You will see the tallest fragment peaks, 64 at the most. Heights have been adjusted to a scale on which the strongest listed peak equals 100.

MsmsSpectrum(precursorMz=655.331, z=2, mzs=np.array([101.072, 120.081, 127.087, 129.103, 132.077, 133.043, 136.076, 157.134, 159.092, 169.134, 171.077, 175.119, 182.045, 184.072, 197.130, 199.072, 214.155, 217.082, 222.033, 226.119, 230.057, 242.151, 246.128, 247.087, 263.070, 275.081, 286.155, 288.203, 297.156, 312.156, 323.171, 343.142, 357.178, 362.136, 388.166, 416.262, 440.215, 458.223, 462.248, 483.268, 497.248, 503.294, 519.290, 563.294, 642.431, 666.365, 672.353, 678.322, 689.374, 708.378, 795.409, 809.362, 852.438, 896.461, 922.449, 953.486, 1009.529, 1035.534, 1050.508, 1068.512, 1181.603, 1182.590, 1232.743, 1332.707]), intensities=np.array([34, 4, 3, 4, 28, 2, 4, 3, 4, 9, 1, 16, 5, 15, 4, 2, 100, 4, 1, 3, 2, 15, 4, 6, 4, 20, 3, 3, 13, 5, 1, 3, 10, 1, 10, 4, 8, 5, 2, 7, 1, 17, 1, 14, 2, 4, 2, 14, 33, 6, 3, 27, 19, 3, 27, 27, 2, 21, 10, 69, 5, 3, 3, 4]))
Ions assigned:
y1 +R 175.119
y2 +L 288.203
y3 +Q 416.262
y4 +S 503.294
y5 +W 689.374
y6 +Y 852.438
y7 +T 953.486
y8 +D 1068.512
y9 +L 1181.603
b2 +(+57.02)-AL 242.151
b3 +D 357.178
b4 +T 458.223
y5-NH3 672.353
y8-H2O 1050.508
b4-H2O 440.215
a1 101.072
a2 214.155
int. DT-H2O 199.072
int. DT 217.082
imm(Y) 136.076
imm(W) 159.092
Leading candidate: (+57.02)-ALDTYWSQLR
Chance of being right: 0.80
Lower-ranked matches: anything else, 0.20

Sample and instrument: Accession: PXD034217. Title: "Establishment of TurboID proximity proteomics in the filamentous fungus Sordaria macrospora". The origin of the sample is Sordaria macrospora. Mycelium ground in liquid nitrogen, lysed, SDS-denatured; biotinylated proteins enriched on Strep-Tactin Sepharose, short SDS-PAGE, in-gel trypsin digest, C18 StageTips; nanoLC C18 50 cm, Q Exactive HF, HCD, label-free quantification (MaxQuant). Experimental condition: material: mycelium; medium: Sordaria Westergaard's medium with 50 nM biotin and 40 mg/L arginine; time: 4 days growth; treatment: biotin boost 10 µM, 30 min; extract: biotin affinity purification (Strep-Tactin). Enzyme: trypsin. The instrument in this experiment was Q Exactive HF. These are deconvoluted peaks, so an ion of higher charge, the precursor included, can appear at its 1+ m/z.